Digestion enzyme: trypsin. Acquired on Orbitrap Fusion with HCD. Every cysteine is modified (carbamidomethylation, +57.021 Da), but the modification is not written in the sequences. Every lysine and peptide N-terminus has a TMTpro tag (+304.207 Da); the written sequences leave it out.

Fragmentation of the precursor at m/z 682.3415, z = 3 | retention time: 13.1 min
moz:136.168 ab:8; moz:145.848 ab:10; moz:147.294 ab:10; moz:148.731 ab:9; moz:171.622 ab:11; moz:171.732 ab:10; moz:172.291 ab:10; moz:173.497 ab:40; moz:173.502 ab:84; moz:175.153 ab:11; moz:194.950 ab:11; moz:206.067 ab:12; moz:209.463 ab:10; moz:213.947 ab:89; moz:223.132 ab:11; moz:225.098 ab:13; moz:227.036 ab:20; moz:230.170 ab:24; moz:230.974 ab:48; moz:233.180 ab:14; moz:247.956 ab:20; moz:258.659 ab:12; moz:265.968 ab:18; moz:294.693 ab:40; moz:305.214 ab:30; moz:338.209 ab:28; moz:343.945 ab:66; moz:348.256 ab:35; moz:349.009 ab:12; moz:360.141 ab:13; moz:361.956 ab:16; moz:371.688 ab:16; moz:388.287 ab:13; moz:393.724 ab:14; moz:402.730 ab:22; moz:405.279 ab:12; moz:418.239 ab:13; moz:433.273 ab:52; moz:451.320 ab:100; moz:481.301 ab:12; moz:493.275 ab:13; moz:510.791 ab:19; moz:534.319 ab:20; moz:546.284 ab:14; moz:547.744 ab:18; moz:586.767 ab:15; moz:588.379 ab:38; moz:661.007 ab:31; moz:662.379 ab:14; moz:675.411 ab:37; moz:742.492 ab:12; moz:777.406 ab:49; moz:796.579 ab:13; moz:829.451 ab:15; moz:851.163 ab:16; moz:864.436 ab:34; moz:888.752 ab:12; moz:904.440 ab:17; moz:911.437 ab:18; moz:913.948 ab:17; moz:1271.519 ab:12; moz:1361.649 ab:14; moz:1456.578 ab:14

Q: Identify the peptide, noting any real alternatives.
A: QTQDSM[Oxidation]TEESHK
Assignment confidence: almost certain, 99%
Lower-ranked matches: -

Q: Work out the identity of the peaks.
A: 451.320 y1; 433.273 b1; 777.406 b4; 294.693 y2^2+; 588.379 y2; 675.411 y3; 864.436 b5; 661.007 parent-64^3+; 305.214 tag ion; 338.209 y3^2+; 402.730 y4^2+; 534.319 b2; 662.379 b3; 393.724 y4-18^2+; 360.141 int. TEE; 405.279 a1

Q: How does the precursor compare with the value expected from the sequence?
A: The computed m/z is 682.3416; the error is therefore -0.1 ppm.

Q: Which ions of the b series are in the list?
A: b1, b2, b3, b4 and b5.

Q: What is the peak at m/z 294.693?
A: It is y2^2+ at m/z 294.693: the last 2 residues (HK), charge 2+.

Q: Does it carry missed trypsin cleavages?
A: It has none.